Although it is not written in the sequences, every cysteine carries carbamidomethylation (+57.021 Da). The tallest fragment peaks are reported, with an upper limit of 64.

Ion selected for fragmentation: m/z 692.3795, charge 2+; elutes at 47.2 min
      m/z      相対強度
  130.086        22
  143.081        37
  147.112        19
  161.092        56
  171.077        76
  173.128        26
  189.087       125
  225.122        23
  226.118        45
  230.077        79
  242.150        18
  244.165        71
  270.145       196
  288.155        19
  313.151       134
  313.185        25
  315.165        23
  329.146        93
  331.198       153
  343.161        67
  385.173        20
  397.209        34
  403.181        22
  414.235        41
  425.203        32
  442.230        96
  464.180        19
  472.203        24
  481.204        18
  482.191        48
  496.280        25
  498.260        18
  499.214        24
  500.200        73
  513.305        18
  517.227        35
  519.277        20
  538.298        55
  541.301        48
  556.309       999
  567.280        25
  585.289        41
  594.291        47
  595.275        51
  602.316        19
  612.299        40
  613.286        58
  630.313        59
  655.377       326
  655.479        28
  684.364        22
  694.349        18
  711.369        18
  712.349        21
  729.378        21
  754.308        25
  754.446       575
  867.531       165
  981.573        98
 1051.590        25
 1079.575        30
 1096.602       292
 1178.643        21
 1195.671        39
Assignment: STVN[Deamidated]NIVVPQSPK (confidence 0.99)
Elemental formula: C60H102N16O21
Error: +2.8 ppm
Explained intensity: 85%
Backbone bonds with an ion: 10 of 12
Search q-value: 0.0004
Source protein: Tissue factor pathway inhibitor (Tfpi, O54819)
Protein positions: 200-212
Species: Mus musculus
Neutral mass: 1382.744 Da
Labelled peaks: 130.086 -> y1-NH3, 147.112 -> y1, 161.092 -> a2, 171.077 -> b2-H2O, 189.087 -> b2, 226.118 -> int(PQ), 230.077 -> int(N[Deamidated]N), 244.165 -> y2, 270.145 -> b3-H2O, 288.155 -> b3, 313.151 -> int(PQS), 313.185 -> y3-H2O, 329.146 -> int(VN[Deamidated]N), 331.198 -> y3, 343.161 -> int(N[Deamidated]NI), 385.173 -> b4-H2O, 403.181 -> b4, 442.230 -> y4-NH3, 499.214 -> b5-H2O, 500.200 -> b5-NH3, 517.227 -> b5, 538.298 -> y5-H2O, 556.309 -> y5, 602.316 -> a6, 612.299 -> b6-H2O, 613.286 -> b6-NH3, 630.313 -> b6, 655.377 -> y6, 711.369 -> b7-H2O, 712.349 -> b7-NH3, 729.378 -> b7, 754.446 -> y7, 867.531 -> y8, 981.573 -> y9, 1079.575 -> y10-NH3, 1096.602 -> y10, 1178.643 -> y11-NH3, 1195.671 -> y11

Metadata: Species of origin: Mus musculus. Proteolytic enzyme: trypsin. The spectra come from Q Exactive, and fragmentation was by HCD.